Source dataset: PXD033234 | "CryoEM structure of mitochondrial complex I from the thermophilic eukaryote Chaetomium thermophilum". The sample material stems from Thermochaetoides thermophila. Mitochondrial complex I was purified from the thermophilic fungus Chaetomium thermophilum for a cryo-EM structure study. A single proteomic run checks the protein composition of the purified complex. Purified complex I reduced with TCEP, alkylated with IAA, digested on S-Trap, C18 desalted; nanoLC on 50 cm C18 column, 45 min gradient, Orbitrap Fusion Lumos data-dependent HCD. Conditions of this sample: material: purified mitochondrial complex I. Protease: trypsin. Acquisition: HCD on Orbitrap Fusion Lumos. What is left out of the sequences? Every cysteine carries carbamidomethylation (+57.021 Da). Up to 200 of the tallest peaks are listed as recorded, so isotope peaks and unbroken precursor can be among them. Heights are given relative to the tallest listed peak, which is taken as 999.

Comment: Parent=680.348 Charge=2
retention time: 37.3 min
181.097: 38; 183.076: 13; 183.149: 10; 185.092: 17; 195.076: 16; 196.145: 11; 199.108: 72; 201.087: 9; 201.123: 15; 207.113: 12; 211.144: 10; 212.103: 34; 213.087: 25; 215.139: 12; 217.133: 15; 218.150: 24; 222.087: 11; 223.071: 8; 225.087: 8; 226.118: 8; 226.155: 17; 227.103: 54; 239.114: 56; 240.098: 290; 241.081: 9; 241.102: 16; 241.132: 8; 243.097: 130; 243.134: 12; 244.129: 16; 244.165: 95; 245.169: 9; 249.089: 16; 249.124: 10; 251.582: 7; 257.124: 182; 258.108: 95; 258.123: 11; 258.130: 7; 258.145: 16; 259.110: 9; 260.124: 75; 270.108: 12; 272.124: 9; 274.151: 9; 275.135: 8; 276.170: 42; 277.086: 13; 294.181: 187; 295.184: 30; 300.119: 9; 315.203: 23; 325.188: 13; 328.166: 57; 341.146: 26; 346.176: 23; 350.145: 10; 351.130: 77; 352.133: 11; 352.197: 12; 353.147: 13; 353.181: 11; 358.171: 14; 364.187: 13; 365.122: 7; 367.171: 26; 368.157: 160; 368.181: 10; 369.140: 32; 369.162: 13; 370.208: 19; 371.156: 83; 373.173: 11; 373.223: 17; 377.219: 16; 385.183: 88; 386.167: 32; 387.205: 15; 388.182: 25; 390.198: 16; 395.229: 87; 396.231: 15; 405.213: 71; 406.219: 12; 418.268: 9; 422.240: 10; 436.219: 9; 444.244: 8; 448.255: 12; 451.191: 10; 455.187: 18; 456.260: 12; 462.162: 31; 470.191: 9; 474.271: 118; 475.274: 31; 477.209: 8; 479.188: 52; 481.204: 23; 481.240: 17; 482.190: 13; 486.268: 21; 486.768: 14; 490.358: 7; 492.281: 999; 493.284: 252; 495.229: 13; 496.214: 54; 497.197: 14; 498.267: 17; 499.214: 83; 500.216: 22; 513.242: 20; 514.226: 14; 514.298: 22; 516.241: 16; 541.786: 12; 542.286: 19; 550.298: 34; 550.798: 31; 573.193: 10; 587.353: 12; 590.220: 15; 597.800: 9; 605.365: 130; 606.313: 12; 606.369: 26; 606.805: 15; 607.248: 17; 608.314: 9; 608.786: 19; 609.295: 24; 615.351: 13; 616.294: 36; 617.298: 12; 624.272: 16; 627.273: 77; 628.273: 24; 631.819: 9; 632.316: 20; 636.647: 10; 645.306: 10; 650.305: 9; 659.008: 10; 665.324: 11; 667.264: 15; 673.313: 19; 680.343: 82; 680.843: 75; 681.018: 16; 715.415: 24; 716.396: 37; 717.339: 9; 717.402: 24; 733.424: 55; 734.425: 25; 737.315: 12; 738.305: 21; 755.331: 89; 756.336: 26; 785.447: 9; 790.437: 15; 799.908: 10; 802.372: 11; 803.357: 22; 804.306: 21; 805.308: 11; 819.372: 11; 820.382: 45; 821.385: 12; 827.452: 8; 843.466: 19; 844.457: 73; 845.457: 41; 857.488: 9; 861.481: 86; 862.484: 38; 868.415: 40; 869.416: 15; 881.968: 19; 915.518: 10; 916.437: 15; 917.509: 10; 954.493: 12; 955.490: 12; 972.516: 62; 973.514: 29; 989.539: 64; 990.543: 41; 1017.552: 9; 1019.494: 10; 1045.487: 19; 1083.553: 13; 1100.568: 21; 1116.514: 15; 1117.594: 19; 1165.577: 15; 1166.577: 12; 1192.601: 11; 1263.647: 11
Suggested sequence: [Acetyl]-AEQQQQIPTFK
Confidence in the match: 0.99
Runners-up: n/a
Calculated mass: 1358.6830 Da
From protein: GTP-binding nuclear protein (CTHT_0053970, G0SBL1)
Position in protein: 2-12
Organism: Chaetomium thermophilum
Precursor neutral mass: 1358.681 Da
Order not fixed by the main ion series: A1-E2, F10-K11
Fragment annotation:
int(PT-H2O)	181.097
int(IP-CO)	183.149
int(PT)	199.108
int(IP)	211.144
b2-H2O+	225.087
int(EQ-H2O)	240.098
int(EQ-H2O) isotope	241.102
b2+	243.097
int(TF)	249.124
int(QQ)	257.124
int(EQ)	258.108
int(QQ) isotope	258.130
y2-H2O+	276.170
y2+	294.181
y2+ isotope	295.184
int(PTF-H2O)	328.166
int(PTF)	346.176
b3-H2O+	353.147
int(EQQ-H2O)	368.157
int(EQQ-H2O) isotope	369.162
int(QQI)	370.208
b3+	371.156
y3-H2O+	377.219
int(QQQ)	385.183
int(EQQ)	386.167
y3+	395.229
y3+ isotope	396.231
y7-H2O++	422.240
y4-H2O+	474.271
y4-H2O+ isotope	475.274
b4-H2O+	481.204
b4-NH3+	482.190
y8-H2O++	486.268
y8-H2O++ isotope	486.768
y4+	492.281
y4+ isotope	493.284
int(QQQI)	498.267
b4+	499.214
b4+ isotope	500.216
int(QQQQ)	513.242
int(EQQQ)	514.226
y9-H2O++	550.298
y9-H2O++ isotope	550.798
y5-H2O+	587.353
y5+	605.365
y5+ isotope	606.369
b5+	627.273
b5+ isotope	628.273
y6-H2O+	715.415
y6-NH3+	716.396
y6-NH3+ isotope	717.402
y6+	733.424
y6+ isotope	734.425
b6-H2O+	737.315
b6-NH3+	738.305
b6+	755.331
b6+ isotope	756.336
y7-H2O+	843.466
y7-NH3+	844.457
y7-NH3+ isotope	845.457
y7+	861.481
y7+ isotope	862.484
b7+	868.415
b7+ isotope	869.416
y8-NH3+	972.516
y8-NH3+ isotope	973.514
y8+	989.539
y8+ isotope	990.543
y9-NH3+	1100.568
y9+	1117.594